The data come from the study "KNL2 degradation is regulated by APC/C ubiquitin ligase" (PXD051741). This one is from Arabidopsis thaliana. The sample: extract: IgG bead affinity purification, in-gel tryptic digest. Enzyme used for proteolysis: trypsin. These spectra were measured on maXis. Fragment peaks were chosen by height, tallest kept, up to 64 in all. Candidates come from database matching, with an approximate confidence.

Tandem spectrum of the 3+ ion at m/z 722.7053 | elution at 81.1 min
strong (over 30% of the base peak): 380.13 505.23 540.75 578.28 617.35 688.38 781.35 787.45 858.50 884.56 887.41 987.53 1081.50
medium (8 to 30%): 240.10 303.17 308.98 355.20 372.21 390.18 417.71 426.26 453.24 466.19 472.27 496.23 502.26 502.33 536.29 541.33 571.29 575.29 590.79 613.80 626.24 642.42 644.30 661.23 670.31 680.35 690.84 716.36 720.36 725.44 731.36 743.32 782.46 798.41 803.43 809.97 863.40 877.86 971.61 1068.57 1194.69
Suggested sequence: TM(ox)VFANTVEAVEAVADILEK - 0.90
Modified residues: oxidation on M2 | Calculated mass: 2165.0926 Da | Mass error: +0.7 ppm | Explained intensity: 31% | Bonds covered: 7 of 19 | Observed mass: 2165.094 Da | Order not fixed by the main ion series: T1-T7, V8-V11, I17-K20
Labelled peaks:
372.21,y3-NH3
502.33,y4
617.35,y5
688.38,y6
781.35,b7
787.45,y7
858.50,y8
863.40,b8-NH3
987.53,y9